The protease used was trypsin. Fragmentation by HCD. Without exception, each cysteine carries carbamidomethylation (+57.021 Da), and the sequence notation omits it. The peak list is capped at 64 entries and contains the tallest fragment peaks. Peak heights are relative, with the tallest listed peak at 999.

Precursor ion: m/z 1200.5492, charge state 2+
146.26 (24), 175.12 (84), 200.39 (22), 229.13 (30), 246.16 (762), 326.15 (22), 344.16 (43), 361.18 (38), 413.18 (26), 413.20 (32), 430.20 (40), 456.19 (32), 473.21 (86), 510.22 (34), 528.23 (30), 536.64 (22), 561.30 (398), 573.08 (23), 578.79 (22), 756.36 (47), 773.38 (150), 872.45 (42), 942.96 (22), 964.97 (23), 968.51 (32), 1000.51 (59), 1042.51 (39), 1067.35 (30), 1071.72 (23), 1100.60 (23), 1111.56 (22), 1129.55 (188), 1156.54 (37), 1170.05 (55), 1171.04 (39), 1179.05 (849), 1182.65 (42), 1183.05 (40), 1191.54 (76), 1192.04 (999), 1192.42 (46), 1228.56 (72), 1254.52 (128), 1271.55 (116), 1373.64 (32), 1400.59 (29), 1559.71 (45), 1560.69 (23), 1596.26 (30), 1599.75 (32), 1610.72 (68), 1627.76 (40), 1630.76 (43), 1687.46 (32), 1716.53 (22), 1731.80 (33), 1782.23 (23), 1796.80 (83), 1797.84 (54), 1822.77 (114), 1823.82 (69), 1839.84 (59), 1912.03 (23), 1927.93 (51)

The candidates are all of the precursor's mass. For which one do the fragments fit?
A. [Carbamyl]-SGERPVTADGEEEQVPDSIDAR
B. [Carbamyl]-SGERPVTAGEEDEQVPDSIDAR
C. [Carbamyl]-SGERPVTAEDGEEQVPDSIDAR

The answer is B.

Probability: 99%
Fragment annotation:
ion	m/z
prec-17^2	1192.04
y2	246.16
y5	561.30
y10	1129.55
y7	773.38
b12-17	1254.52
b12	1271.55
b17-17	1822.77
b4	473.21
y1	175.12
prec-18^2	1191.54
b15-17	1610.72
y9	1000.51
y7-17	756.36
y14	1559.71
y3-17	344.16
y8	872.45
y19^2	1042.51
y3	361.18
b11	1156.54
y16	1731.80
int PDSI	413.20
y12	1373.64
b4-17	456.19
int PDSID	528.23
y2-17	229.13
b13	1400.59
y10-18	1111.56